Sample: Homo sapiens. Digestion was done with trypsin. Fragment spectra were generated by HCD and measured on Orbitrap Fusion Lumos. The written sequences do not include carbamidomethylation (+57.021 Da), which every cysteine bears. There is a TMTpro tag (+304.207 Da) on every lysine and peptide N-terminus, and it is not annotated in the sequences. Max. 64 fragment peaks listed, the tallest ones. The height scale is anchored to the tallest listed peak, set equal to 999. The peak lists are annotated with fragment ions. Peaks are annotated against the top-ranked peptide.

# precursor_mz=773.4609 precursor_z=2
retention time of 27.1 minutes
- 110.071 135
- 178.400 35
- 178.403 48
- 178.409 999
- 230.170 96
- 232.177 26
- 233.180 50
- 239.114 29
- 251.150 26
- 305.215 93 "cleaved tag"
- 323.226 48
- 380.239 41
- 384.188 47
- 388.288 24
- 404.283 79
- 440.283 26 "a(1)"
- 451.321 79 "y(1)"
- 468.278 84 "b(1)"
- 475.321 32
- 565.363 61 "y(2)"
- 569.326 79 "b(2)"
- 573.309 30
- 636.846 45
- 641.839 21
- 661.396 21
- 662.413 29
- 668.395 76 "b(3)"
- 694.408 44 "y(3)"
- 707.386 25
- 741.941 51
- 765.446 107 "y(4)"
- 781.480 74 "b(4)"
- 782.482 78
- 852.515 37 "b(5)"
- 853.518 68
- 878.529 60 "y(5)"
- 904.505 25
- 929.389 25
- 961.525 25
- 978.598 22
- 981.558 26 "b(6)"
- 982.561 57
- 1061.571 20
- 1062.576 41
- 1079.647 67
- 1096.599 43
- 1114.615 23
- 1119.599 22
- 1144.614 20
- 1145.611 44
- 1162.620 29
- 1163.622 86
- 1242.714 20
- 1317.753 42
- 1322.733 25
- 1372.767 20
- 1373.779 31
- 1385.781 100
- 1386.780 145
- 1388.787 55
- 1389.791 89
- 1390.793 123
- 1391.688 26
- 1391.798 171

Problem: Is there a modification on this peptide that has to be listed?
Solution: Negative.

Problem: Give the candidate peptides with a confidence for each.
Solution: YTVLAENK, probability 99%

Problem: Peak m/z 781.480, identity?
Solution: The signal at m/z 781.480 corresponds to b(4), namely the first 4 residues (YTVL), charge 1+.

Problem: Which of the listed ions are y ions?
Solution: y1, y2, y3, y4 and y5.